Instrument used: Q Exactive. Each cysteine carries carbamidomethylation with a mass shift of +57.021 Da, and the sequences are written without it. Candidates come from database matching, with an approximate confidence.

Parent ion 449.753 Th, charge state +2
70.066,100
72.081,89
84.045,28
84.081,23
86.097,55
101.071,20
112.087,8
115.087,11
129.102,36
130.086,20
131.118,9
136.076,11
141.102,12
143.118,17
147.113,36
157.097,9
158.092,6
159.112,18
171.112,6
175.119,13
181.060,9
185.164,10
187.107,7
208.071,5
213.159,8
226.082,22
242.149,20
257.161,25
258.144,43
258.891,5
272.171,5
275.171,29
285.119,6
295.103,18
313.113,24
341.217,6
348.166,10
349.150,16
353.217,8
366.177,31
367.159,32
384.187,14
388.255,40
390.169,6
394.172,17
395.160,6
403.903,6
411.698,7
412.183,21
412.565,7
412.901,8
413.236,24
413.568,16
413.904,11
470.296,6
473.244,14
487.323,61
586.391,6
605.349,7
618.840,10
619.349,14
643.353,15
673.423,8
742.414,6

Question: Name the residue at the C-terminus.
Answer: Lysine, i.e. K.

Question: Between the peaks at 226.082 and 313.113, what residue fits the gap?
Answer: A difference of 87.031 is observed; it matches serine (S), residue mass 87.032.

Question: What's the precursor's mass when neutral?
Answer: 897.491 Da, obtained as 2 × (m/z − 1.00728).

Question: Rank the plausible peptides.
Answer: (-17.03)-QNSVVLQK - almost certain, 99%

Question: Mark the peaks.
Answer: 147.113 -> y1; 275.171 -> y2; 388.255 -> y3; 487.323 -> y4; 586.391 -> y5; 673.423 -> y6; 226.082 -> b2; 313.113 -> b3; 412.183 -> b4; 129.102 -> y1-H2O; 130.086 -> y1-NH3; 257.161 -> y2-H2O; 258.144 -> y2-NH3; 470.296 -> y4-NH3; 208.071 -> b2-H2O; 295.103 -> b3-H2O; 394.172 -> b4-H2O; 84.045 -> a1; 285.119 -> a3; 384.187 -> a4; 159.112 -> int. SV-CO; 185.164 -> int. VL-CO; 187.107 -> int. SV; 213.159 -> int. VL; 242.149 -> int. LQ; 341.217 -> int. VLQ; 72.081 -> imm V; 84.081 -> imm K-NH3; 86.097 -> imm L/I; 101.071 -> imm Q